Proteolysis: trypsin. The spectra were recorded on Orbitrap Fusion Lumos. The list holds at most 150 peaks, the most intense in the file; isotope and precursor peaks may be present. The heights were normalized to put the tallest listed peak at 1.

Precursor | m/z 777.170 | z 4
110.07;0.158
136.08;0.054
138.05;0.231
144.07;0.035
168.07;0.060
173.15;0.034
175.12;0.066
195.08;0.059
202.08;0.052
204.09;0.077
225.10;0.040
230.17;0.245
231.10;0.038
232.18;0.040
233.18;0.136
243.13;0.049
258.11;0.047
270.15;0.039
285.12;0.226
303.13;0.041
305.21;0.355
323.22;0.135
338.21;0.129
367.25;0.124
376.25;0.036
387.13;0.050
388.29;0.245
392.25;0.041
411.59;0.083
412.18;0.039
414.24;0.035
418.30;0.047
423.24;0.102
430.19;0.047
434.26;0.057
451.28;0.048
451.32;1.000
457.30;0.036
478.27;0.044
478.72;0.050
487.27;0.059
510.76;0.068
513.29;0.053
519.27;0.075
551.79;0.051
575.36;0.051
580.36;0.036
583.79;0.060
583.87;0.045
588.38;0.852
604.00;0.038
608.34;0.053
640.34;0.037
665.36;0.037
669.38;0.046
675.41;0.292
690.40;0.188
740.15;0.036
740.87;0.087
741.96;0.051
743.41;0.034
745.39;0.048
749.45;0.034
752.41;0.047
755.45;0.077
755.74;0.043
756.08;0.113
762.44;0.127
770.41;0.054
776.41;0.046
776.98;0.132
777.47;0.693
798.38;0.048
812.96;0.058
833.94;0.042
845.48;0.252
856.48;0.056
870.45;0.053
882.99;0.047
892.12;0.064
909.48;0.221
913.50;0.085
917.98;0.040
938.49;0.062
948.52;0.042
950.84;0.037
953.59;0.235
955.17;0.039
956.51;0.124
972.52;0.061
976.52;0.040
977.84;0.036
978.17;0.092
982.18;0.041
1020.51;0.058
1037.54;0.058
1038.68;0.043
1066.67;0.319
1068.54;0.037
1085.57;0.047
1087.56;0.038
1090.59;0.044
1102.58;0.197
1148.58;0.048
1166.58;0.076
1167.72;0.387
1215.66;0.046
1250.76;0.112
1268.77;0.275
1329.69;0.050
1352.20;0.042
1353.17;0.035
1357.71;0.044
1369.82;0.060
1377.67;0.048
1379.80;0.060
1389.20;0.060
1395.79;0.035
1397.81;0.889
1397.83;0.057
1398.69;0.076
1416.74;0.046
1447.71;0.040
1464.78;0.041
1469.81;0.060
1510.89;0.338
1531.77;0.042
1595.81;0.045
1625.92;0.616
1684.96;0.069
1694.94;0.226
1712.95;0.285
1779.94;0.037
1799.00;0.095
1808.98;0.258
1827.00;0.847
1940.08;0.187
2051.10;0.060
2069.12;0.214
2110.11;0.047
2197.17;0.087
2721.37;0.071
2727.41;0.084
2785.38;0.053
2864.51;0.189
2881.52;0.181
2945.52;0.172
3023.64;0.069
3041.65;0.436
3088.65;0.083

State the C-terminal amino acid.
The residue is lysine (K).

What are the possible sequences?
* (tmtpro)-SK(tmtpro)ELTTEIDSNIEQM(ox)SSHK(tmtpro)	0.99

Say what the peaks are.
m/z 451.32: y1
m/z 588.38: y2
m/z 675.41: y3
m/z 338.21: y3²⁺
m/z 762.44: y4
m/z 909.48: y5
m/z 1037.54: y6
m/z 519.27: y6²⁺
m/z 1166.58: y7
m/z 583.79: y7²⁺
m/z 640.34: y8²⁺
m/z 740.87: y10²⁺
m/z 798.38: y11²⁺
m/z 1357.71: y18²⁺
m/z 392.25: b1
m/z 953.59: b3
m/z 1066.67: b4
m/z 1167.72: b5
m/z 1268.77: b6
m/z 1397.81: b7
m/z 1510.89: b8
m/z 1625.92: b9
m/z 1712.95: b10
m/z 1827.00: b11
m/z 1940.08: b12
m/z 2069.12: b13
m/z 2197.17: b14
m/z 845.48: y5-CH4SO
m/z 487.27: y6-CH4SO²⁺
m/z 510.76: y6-NH3²⁺
m/z 1102.58: y7-CH4SO
m/z 1148.58: y7-H2O
m/z 551.79: y7-CH4SO²⁺
m/z 1215.66: y8-CH4SO
m/z 608.34: y8-CH4SO²⁺
m/z 1416.74: y10-CH4SO
m/z 1531.77: y11-CH4SO
m/z 575.36: b5-H2O²⁺
m/z 1250.76: b6-H2O
m/z 1379.80: b7-H2O
m/z 690.40: b7-H2O²⁺
m/z 1694.94: b10-H2O
m/z 1808.98: b11-H2O
m/z 2051.10: b13-H2O
m/z 1090.59: b14-NH3²⁺
m/z 1038.68: a4
m/z 1369.82: a7
m/z 1684.96: a10
m/z 1799.00: a11
m/z 202.08: internal SN
m/z 225.10: internal SH
m/z 231.10: internal TE
m/z 243.13: internal EL
m/z 258.11: internal EQ
m/z 430.19: internal IDSN
m/z 110.07: immonium H
m/z 305.21: intact tag